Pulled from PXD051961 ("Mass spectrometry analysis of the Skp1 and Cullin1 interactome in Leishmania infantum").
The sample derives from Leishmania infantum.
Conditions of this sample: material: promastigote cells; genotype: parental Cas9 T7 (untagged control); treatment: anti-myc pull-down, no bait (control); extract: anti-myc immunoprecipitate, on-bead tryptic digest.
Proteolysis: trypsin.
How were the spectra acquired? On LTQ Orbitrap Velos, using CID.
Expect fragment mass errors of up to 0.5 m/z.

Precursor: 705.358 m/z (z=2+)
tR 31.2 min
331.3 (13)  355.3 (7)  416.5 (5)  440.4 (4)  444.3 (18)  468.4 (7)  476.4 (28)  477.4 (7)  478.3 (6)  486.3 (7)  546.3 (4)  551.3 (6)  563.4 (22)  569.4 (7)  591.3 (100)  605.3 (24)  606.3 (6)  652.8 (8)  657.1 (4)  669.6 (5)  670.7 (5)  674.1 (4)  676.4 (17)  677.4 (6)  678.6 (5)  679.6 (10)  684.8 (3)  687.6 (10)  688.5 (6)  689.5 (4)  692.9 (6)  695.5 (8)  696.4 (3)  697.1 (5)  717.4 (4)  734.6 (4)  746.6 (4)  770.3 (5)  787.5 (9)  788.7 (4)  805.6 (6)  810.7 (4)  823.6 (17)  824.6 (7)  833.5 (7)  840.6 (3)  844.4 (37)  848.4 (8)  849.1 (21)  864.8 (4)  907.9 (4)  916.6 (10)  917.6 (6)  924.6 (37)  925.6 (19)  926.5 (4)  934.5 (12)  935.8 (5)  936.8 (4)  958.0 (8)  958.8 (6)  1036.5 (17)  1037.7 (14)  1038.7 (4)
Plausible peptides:
- EGSVITFAEPFGR (0.99)
Molecular formula: C64H96N16O20
Intensity explained: 39%
Cleavages seen: 6 of 12
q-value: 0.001
Observed mass: 1408.701 Da
Order taken from the database: E1-V4, P10-R13
Assigned peaks: 355.3 b4-H2O; 468.4 b5-H2O; 476.4 y4; 477.4 y4 iso1; 486.3 b5; 569.4 b6-H2O; 605.3 y5; 606.3 y5 iso1; 676.4 y6; 677.4 y6 iso1; 734.6 b7; 787.5 b8-H2O; 788.7 b8-H2O iso1; 823.6 y7; 824.6 y7 iso1; 916.6 b9-H2O; 917.6 b9-H2O iso1; 924.6 y8; 925.6 y8 iso1; 934.5 b9; 1037.7 y9; 1038.7 y9 iso1